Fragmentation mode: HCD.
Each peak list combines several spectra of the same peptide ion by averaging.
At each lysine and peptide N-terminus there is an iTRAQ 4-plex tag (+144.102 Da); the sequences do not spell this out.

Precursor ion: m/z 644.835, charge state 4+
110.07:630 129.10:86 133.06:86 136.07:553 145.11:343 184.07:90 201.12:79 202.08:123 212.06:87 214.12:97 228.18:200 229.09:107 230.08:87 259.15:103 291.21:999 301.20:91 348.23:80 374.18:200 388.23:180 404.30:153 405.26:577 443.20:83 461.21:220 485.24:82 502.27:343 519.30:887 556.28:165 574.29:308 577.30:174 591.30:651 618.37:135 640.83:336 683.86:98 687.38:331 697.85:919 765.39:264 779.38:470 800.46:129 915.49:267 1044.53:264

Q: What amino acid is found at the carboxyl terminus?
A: Lysine (K)

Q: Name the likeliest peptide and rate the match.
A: NDSILLDEHVNYISSNVNNK
Estimated probability: 0.99

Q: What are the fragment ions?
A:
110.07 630 immonium H
129.10 86 ?
133.06 86 ?
136.07 553 immonium Y
145.11 343 tag ion
184.07 90 internal SN-H2O
201.12 79 internal SI
202.08 123 internal SN
212.06 87 ?
214.12 97 internal VN
228.18 200 ?
229.09 107 internal NN
230.08 87 ?
259.15 103 b1+
291.21 999 y1+
301.20 91 ?
348.23 80 ?
374.18 200 b2+
388.23 180 y2-NH3+
404.30 153 ?
405.26 577 y2+
443.20 83 b3-H2O+
461.21 220 b3+
485.24 82 ?
502.27 343 y3-NH3+
519.30 887 y3+
556.28 165 b4-H2O+
574.29 308 b4+
577.30 174 ?
591.30 651 b9++
618.37 135 y4+
640.83 336 b10++
683.86 98 ?
687.38 331 b5+
697.85 919 b11++
765.39 264 ?
779.38 470 b12++
800.46 129 b6+
915.49 267 b7+
1044.53 264 b8+